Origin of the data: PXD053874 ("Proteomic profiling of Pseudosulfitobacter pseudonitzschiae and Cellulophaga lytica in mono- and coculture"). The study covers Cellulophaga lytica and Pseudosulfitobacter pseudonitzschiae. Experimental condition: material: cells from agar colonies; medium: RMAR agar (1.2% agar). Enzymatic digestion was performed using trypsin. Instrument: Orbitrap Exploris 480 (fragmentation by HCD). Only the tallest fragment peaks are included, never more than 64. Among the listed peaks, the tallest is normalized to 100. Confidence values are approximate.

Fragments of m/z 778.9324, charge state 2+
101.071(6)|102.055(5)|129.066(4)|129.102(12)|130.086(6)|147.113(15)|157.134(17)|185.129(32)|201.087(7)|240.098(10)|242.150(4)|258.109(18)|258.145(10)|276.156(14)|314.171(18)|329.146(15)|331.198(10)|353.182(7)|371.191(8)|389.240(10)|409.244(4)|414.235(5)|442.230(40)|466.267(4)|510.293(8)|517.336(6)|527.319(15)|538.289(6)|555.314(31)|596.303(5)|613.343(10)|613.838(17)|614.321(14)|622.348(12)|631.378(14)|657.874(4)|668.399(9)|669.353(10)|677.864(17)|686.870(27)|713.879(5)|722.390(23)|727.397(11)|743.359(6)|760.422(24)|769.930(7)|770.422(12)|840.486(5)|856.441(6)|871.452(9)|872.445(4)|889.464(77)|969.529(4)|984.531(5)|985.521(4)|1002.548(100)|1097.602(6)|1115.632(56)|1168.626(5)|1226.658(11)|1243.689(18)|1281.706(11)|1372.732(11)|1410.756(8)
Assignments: 101.071 immonium Q | 102.055 immonium E | 129.102 y(1)-H2O | 130.086 y(1)-NH3 | 147.113 y(1) | 157.134 a(2) | 185.129 b(2) | 201.087 internal AE | 240.098 internal EQ-H2O | 242.150 internal QL | 258.109 internal EQ | 258.145 y(2)-H2O | 276.156 y(2) | 314.171 b(3) | 329.146 internal AEQ | 353.182 internal EQL-H2O | 371.191 internal EQL | 389.240 y(3) | 414.235 a(4) | 442.230 b(4) | 517.336 y(4) | 527.319 a(5) | 538.289 b(5)-NH3 | 555.314 b(5) | 613.343 y(10)-H2O 2+ | 613.838 y(10)-NH3 2+ | 622.348 y(10) 2+ | 631.378 y(5) | 668.399 b(6) | 677.864 y(11)-H2O 2+ | 686.870 y(11) 2+ | 713.879 y(12)-NH3 2+ | 722.390 y(12) 2+ | 760.422 y(6) | 769.930 prec-H2O 2+ | 770.422 prec-NH3 2+ | 871.452 y(7)-H2O | 872.445 y(7)-NH3 | 889.464 y(7) | 984.531 y(8)-H2O | 985.521 y(8)-NH3 | 1002.548 y(8) | 1115.632 y(9) | 1168.626 b(10) | 1226.658 y(10)-NH3 | 1243.689 y(10) | 1281.706 b(11) | 1372.732 y(11) | 1410.756 b(12)
Candidates, best first:
* LAEQLIEENKIEK (0.99)
Modifications: none
Calculated mass: 1555.8457 Da
Error: +2.9 ppm
Bond coverage: 12 of 12
Source protein: DUF2723 domain-containing protein (Celly_1849, F0RCH5)
Residues: 953-965
Protein's organism: Cellulophaga lytica
Precursor neutral mass: 1555.850 Da
Order not fixed by the main ion series: none